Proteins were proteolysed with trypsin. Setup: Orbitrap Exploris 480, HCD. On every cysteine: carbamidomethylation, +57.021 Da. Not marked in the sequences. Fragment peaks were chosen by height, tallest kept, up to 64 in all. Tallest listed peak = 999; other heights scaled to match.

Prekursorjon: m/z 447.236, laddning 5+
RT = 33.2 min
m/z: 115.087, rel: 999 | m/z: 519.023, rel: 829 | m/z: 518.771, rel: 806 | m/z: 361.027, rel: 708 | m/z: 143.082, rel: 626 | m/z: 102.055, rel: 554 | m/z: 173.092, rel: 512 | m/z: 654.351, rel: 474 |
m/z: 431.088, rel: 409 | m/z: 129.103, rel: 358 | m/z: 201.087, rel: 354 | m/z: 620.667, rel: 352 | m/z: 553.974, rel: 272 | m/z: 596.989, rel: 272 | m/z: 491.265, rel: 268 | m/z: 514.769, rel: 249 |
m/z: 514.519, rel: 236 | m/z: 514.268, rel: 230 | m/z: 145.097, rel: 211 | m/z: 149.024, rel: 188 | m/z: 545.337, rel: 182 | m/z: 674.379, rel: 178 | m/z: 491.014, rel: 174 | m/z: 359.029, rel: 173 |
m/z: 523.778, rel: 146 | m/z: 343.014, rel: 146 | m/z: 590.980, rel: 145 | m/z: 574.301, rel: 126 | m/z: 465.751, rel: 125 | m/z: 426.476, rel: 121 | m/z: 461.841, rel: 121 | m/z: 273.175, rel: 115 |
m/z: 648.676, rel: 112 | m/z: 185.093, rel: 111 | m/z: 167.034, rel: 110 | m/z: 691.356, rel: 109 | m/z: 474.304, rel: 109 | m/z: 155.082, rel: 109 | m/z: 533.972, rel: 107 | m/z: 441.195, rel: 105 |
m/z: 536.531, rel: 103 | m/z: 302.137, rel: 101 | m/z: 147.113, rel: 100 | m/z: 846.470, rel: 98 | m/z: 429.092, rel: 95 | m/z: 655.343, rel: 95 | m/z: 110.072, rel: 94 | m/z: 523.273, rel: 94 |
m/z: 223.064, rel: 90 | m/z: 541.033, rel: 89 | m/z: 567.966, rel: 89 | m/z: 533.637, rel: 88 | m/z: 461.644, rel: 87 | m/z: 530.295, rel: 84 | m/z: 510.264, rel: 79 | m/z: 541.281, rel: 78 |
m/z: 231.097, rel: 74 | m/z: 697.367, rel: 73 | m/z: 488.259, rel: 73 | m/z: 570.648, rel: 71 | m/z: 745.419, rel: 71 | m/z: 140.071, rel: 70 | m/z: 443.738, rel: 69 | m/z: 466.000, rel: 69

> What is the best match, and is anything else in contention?
AAETAEAAKNKTAETAEAAKQK
ID confidence: 99%

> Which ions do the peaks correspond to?
a2 115.087, b2 143.082, imm E 102.055, y19^3+ 654.351, y1-18 129.103, y18^3+ 620.667, y16^3+ 553.974, y17^3+ 596.989, y10-18^2+ 514.769, y5 545.337, y6 674.379, y10^2+ 523.778, y11^2+ 574.301, y5^2+ 273.175, y4 474.304, int(AET) 302.137, y1 147.113, y8 846.470, y15^3+ 530.295, y20^3+ 697.367, y9^2+ 488.259, y7 745.419